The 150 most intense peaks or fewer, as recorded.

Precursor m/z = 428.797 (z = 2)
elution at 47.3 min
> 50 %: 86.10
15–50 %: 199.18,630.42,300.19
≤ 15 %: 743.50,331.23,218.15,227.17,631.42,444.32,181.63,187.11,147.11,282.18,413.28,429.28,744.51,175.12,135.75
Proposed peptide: ILSVILAK (99%)
PTMs: none | Chemical formula: C41H77N9O10 | Intensity explained: 93% | Cleavages seen: 6 of 7 | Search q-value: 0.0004 | Neutral mass: 855.579 Da | Order not fixed by the main ion series: S3-V4
Assignments:
147.11: y1
218.15: y2
331.23: y3
444.32: y4
630.42: y6
743.50: y7
227.17: b2
413.28: b4
199.18: a2
187.11: SV internal
282.18: LSV-18 internal
300.19: LSV internal
86.10: immonium L/I
631.42: y6 isotope

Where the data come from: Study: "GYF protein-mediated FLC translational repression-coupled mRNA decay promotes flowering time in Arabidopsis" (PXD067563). Organism(s): Arabidopsis thaliana. Experimental condition: material: seedlings; time: 1 week old; genotype: gyf-1 complemented with pGYF1-GYF1-GFP; treatment: GFP-Trap pull-down; extract: GFP-Trap immunoprecipitate, on-bead digest. Digestion of the proteins employed trypsin. Acquisition: HCD on Orbitrap Eclipse.